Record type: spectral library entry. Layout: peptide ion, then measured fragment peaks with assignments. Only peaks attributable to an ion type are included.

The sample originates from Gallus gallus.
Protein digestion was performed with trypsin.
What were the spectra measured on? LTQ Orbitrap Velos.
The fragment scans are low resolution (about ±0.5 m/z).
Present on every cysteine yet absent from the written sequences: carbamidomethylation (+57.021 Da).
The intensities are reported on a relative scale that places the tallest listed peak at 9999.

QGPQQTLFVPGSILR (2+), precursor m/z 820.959
394.27:210 (b4-NH3)
411.35:255 (b4)
522.26:635 (b5-NH3)
545.34:267 (y5)
623.40:632 (b6-NH3)
642.44:9999 (y6)
643.39:2486 (y6 iso1)
728.73:1803 (y13++)
735.45:449 (b7-H2O)
736.41:658 (b7-NH3)
741.54:3098 (y7)
742.56:927 (y7 iso1)
882.59:483 (b8-H2O)
883.55:1450 (b8-NH3)
884.64:304 (b8-NH3 iso1)
888.70:2876 (y8)
889.67:1081 (y8 iso1)
981.51:1605 (b9-H2O)
999.51:953 (b9)
1000.57:281 (b9 iso1)
1001.74:2092 (y9)
1002.75:731 (y9 iso1)
1102.73:1251 (y10)
1103.70:936 (y10 iso1)
1230.77:508 (y11)
1448.88:223 (b14-H2O)
P(correct): 99%

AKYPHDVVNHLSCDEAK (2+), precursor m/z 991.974
329.31:483 (y3-H2O)
622.26:646 (y5)
709.34:1776 (y6)
710.41:489 (y6 iso1)
712.41:998 (b6)
762.43:3901 (y13++)
811.03:9999 (y14++)
819.04:1983 (b14++)
822.47:1327 (y7)
883.34:2186 (b15++ or y15-H2O++)
892.33:3857 (y15++)
910.44:2019 (b8)
919.18:2314 (b16++)
956.57:827 (y16++)
959.46:1296 (y8)
960.63:640 (y8 iso1)
1024.55:561 (b9)
1073.54:3271 (y9)
1074.56:1063 (y9 iso1)
1161.54:947 (b10)
1162.62:544 (b10 iso1)
1172.50:2397 (y10)
1173.48:994 (y10 iso1)
1271.50:3584 (y11)
1272.61:1697 (y11 iso1)
1274.66:1985 (b11)
1275.62:909 (b11 iso1)
1361.75:620 (b12)
1368.67:511 (y12-H2O)
1386.64:2041 (y12)
1387.62:1338 (y12 iso1)
1602.78:475 (y14-H2O)
1603.73:698 (y14-NH3)
1620.82:2114 (y14)
1621.85:1420 (y14 iso1)
1636.83:1802 (b14)
1637.76:1109 (b14 iso1)
P(correct): 99%

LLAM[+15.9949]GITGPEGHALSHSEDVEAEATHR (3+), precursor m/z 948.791
615.47:367 (b6)
684.38:876 (y6)
698.42:268 (b7-H2O)
813.39:512 (y7)
850.10:1783 (y24+++)
852.46:677 (b9-H2O)
873.40:964 (y25+++)
909.64:422 (b18++)
912.47:1434 (y8)
913.61:421 (y8 iso1)
923.62:906 (y17++)
1027.54:777 (y9)
1036.70:2420 (y19++)
1065.18:6201 (y20++)
1081.27:526 (b21++)
1115.73:9999 (y21++)
1172.22:1348 (y22++ or b23-H2O++)
1181.21:425 (b23++)
1200.80:3676 (y23++)
1243.43:855 (y11)
1244.48:558 (y11 iso1)
1274.28:967 (y24++)
1309.80:1293 (y25++)
1467.64:359 (y13)
P(correct): 99%

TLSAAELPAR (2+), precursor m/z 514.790
187.13:1891 (a2)
215.08:1308 (b2)
302.27:356 (b3)
343.30:2425 (y3)
355.28:839 (b4-H2O)
373.33:352 (b4)
398.81:1609 (y8-H2O++)
407.74:539 (y8++)
426.33:1191 (b5-H2O)
444.24:464 (b5)
456.33:2435 (y4)
464.43:310 (y9++)
555.28:889 (b6-H2O)
573.29:606 (b6)
585.37:3628 (y5)
586.44:151 (y5 iso1)
656.43:3525 (y6)
657.44:224 (y6 iso1)
668.39:1135 (b7-H2O)
669.55:115 (b7-H2O iso1)
686.45:969 (b7)
727.50:1760 (y7)
728.49:114 (y7 iso1)
814.54:9999 (y8)
815.66:400 (y8 iso1)
P(correct): 99%

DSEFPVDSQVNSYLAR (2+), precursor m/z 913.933
314.22:569 (b3-H2O)
332.17:553 (b3)
359.41:422 (y3)
479.20:912 (b4)
522.30:652 (y4)
609.38:757 (y5)
657.44:854 (b6-H2O)
666.09:1708 (y12-H2O++)
675.09:9999 (y12++)
723.51:2527 (y6)
724.46:1102 (y6 iso1)
748.65:6835 (y13++)
822.51:2383 (y7)
823.40:686 (y7 iso1)
877.35:634 (b8)
950.60:1182 (y8)
951.64:682 (y8 iso1)
1005.51:669 (b9)
1006.54:387 (b9 iso1)
1020.58:427 (y9-NH3)
1037.57:2546 (y9)
1038.56:1049 (y9 iso1)
1086.55:603 (b10-H2O)
1104.42:1462 (b10)
1152.64:3813 (y10)
1153.67:1891 (y10 iso1)
1251.69:781 (y11)
1252.78:446 (y11 iso1)
1305.66:554 (b12)
1348.75:6718 (y12)
1349.72:4836 (y12 iso1)
P(correct): 99%

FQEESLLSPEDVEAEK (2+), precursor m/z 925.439
347.41:212 (y3)
387.29:246 (b3-H2O)
458.37:205 (y4-H2O)
476.23:259 (y4)
517.22:395 (b4-NH3)
534.25:541 (b4)
575.48:759 (y5)
621.32:217 (b5)
673.46:484 (y6-NH3)
690.50:420 (y6)
691.51:225 (y6 iso1)
716.47:431 (b6-H2O)
734.44:634 (b6)
829.63:792 (b7-H2O)
847.63:915 (b7)
848.54:431 (b7 iso1)
985.62:252 (y9-H2O)
1003.55:9999 (y9)
1004.59:3591 (y9 iso1)
1116.64:3615 (y10)
1117.61:1236 (y10 iso1)
1229.72:823 (y11)
1316.74:749 (y12)
1317.71:330 (y12 iso1)
1445.76:279 (y13)
P(correct): 98%